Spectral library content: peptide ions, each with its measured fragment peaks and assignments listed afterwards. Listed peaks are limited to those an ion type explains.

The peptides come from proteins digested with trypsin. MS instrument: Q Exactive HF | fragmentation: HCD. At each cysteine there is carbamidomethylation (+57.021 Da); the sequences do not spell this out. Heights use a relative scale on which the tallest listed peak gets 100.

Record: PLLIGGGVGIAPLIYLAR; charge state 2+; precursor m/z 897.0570
BEGIN PEAKS
136.076		19 "Y immonium"
143.118		6 "internal-IG-CO"
157.134		5 "internal-IA-CO"
171.113		5 "internal-IG"
175.119		12 "y1"
183.149		51 "a2"
185.129		6 "internal-IA"
199.181		14 "internal-LL-CO"
211.144		100 "b2"
227.176		8 "internal-LL"
228.135		6 "internal-IGG"
242.150		9 "internal-GIA"
324.229		78 "b3"
409.319		9 "a4"
437.314		8 "b4"
522.308		7 "y4"
608.384		5 "b7"
707.451		5 "b8"
845.528		25 "y7"
916.562		33 "y8"
1029.644		11 "y9"
1086.668		57 "y10"
1185.743		12 "y11"
1242.761		14 "y12"
1299.779		25 "y13"
1356.801		92 "y14"
1469.889		32 "y15"
1582.971		9 "y16"
END PEAKS
Conf.: confident

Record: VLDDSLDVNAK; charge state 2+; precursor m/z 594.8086
BEGIN PEAKS
129.102		74 "y1-H2O"
130.086		20 "y1-NH3"
147.113		32 "y1"
185.165		100 "a2"
200.139		4 "y2-H2O"
201.123		12 "y2-NH3"
213.160		25 "b2"
218.150		8 "y2"
229.118		8 "internal-LD"
300.084		4 "internal-DDS-H2O"
315.168		7 "y3-NH3"
318.093		7 "internal-DDS"
328.188		5 "b3"
332.194		23 "y3"
431.179		7 "internal-LDDS"
431.261		15 "y4"
546.290		12 "y5"
746.405		15 "y7"
861.433		18 "y8"
958.447		4 "y9-H2O"
959.437		4 "y9-NH3"
976.458		52 "y9"
1089.541		11 "y10"
END PEAKS
Conf.: confident

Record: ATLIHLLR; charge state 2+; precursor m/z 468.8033
BEGIN PEAKS
145.097		34 "a2"
155.081		10 "b2-H2O"
158.092		3 "y1-NH3"
173.092		30 "b2"
175.119		37 "y1"
187.144		24 "internal-TL-CO"
197.129		3 "internal-TL-H2O"
199.180		19 "internal-LI-CO"
215.139		10 "internal-TL"
223.156		8 "internal-IH-CO"
227.176		5 "internal-LI"
251.150		21 "internal-IH"
268.166		57 "b3-H2O"
269.677		4 "y4^2"
271.175		2 "y2-NH3"
286.176		6 "b3"
288.203		15 "y2"
364.235		14 "internal-LIH"
384.262		3 "y3-NH3"
401.287		34 "y3"
477.318		3 "internal-LIHL"
508.324		1 "a5"
520.338		1 "y4-H2O"
521.319		8 "y4-NH3"
536.320		2 "b5"
538.346		100 "y4"
634.399		3 "y5-NH3"
651.430		62 "y5"
747.490		2 "y6-NH3"
764.514		34 "y6"
865.564		4 "y7"
END PEAKS
Conf.: confident